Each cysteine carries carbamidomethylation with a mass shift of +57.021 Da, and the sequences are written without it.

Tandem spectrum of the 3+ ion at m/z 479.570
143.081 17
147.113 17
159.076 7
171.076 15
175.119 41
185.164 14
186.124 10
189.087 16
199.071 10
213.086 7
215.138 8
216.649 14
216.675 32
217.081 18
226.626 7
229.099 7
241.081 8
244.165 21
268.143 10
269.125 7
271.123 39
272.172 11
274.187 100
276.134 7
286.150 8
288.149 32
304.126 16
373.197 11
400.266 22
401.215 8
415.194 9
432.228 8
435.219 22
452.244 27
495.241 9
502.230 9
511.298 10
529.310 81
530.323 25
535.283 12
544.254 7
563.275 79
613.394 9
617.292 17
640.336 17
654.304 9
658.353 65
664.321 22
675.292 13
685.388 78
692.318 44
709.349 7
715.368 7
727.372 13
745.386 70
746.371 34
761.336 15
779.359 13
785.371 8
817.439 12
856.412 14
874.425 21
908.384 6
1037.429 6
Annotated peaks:
y1+	147.11
y2+	244.17
y3+	400.27
y4+	529.31
y5+	658.35
y6+	745.39
y6++	373.20
y7+	874.43
b2+	288.15
b3+	435.22
b4+	563.28
b5+	692.32
b6+	779.36
b8+	1037.43
y4-H2O+	511.30
y5-H2O+	640.34
y6-H2O+	727.37
y7-H2O+	856.41
b2-NH3+	271.12
b5-NH3+	675.29
b6-H2O+	761.34
a4+	535.28
a5+	664.32
internal-ES-CO	189.09
internal-ES-H2O	199.07
internal-ES	217.08
internal-ER-H2O	268.14
internal-FQ	276.13
internal-ER	286.15
internal-EER	415.19
internal-SEER	502.23
Plausible peptides: {"MRFQESEERPK": "very strong, 99%"}
Calculated mass: 1435.6878 Da
Protein match: Heat shock 70 kDa protein 4 (HSPA4, E1BBY7)
Residues: 687-697
Organism: Bos taurus
Order not fixed by the main ion series: M1-R2

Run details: Material from Bos taurus was analysed. Sample details: material: anterior pituitary; time: 21 weeks of age. For digestion, trypsin was used. The mass spectrometer used was Q Exactive HF, with HCD as the fragmentation method.